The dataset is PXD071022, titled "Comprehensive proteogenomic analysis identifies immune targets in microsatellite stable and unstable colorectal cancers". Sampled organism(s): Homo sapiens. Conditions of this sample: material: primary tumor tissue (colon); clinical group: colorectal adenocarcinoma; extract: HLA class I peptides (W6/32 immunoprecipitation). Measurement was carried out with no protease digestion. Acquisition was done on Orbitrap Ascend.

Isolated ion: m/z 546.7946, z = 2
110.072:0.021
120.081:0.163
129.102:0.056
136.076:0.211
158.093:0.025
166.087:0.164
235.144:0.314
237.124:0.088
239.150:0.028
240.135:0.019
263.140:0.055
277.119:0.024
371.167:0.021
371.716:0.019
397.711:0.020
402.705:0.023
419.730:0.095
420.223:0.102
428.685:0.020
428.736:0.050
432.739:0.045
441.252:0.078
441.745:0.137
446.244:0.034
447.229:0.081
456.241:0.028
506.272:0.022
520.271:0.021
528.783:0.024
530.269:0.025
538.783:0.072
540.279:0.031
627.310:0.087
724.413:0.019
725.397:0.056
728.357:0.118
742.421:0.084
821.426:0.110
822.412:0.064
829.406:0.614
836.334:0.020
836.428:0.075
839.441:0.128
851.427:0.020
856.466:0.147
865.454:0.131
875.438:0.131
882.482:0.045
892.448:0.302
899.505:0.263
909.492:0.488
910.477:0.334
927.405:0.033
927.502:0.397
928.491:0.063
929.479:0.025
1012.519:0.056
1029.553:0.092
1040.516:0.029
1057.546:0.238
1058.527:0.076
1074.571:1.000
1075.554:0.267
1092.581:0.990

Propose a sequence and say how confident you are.
QKRLSENAF (0.99)

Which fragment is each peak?
166.09 -> y1; 237.12 -> y2; 836.43 -> y7; 742.42 -> b6; 371.72 -> b6(2+); 856.47 -> b7; 428.74 -> b7(2+); 927.50 -> b8; 239.15 -> b2-H2O; 240.14 -> b2-NH3; 724.41 -> b6-H2O; 725.40 -> b6-NH3; 839.44 -> b7-NH3; 419.73 -> b7-H2O(2+); 420.22 -> b7-NH3(2+); 909.49 -> b8-H2O; 910.48 -> b8-NH3; 899.51 -> a8; 1092.58 -> prec; 120.08 -> imm F
Probably mixed in: YVTTSTRTY (2+, m/z 546.27): 263.14 -> b2; 540.28 -> y4; 627.31 -> y5; 728.36 -> y6; 829.41 -> y7